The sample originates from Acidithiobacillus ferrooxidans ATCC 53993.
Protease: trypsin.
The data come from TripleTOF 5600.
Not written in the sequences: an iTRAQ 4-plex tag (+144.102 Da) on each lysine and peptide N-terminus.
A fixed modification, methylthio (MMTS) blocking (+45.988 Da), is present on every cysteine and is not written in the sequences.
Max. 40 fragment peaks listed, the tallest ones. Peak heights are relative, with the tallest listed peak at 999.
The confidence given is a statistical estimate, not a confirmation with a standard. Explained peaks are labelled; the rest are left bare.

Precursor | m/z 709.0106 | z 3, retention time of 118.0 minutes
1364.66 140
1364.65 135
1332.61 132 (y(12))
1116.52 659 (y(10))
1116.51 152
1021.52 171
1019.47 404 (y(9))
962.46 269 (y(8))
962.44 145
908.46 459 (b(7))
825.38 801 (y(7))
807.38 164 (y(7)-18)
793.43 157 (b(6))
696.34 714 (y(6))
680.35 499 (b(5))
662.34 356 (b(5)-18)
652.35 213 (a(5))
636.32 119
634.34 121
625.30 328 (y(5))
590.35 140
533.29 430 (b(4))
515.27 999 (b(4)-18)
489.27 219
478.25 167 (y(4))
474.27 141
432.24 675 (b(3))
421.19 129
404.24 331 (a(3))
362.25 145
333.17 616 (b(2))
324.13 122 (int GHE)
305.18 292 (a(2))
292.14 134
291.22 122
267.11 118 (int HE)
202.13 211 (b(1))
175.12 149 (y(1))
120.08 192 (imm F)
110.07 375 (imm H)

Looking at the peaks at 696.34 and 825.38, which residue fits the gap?
Spacing 129.04 -> glutamate (E), residue mass 129.04.

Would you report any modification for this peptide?
Nope.

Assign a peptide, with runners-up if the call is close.
1) GMVTFLDTPGHEAFTAMR | 99%

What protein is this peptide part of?
Translation initiation factor IF-2 (infB, A0A179BF13), residues 425 to 442.